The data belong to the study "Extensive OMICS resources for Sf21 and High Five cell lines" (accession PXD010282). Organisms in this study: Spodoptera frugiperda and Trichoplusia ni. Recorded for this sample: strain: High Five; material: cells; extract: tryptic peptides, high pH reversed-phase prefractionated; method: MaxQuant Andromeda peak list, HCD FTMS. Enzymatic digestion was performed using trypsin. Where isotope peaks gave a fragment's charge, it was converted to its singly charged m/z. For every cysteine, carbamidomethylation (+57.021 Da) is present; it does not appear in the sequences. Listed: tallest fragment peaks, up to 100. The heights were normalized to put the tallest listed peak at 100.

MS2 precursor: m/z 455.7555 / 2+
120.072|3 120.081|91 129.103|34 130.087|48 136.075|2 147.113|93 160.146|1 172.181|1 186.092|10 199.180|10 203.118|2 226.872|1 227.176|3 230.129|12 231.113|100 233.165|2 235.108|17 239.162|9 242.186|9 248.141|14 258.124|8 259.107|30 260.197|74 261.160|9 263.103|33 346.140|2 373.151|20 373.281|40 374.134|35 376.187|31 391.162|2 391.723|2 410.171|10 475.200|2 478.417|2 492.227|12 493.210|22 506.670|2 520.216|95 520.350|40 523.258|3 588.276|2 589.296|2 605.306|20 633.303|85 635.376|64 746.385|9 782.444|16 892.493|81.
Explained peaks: Imm-F 120.081; y1-18 129.103; y1-17 130.087; y1 147.113; internal LI-28 199.180; internal LI 227.176; internal FL-28 233.165; internal FD-28 235.108; y2-18 242.186; a2 248.141; b2-18 258.124; b2-17 259.107; y2 260.197; internal FL 261.160; internal FD 263.103; b3-18 373.151; y3 373.281; b3-17 374.134; internal DFL 376.187; b3 391.162; y6^2 391.723; internal FDF 410.171; b4-18 520.216; y4 520.350; internal FDFL 523.258; b5-18 633.303; y5 635.376; b6-18 746.385; y6 782.444
Leading candidate: QFDFLIK (prob. 99%)
Monoisotopic mass: 909.4960 Da | Precursor mass error: +0.5 ppm | Share of listed intensity explained: 76% | Bond coverage: 6 of 6 | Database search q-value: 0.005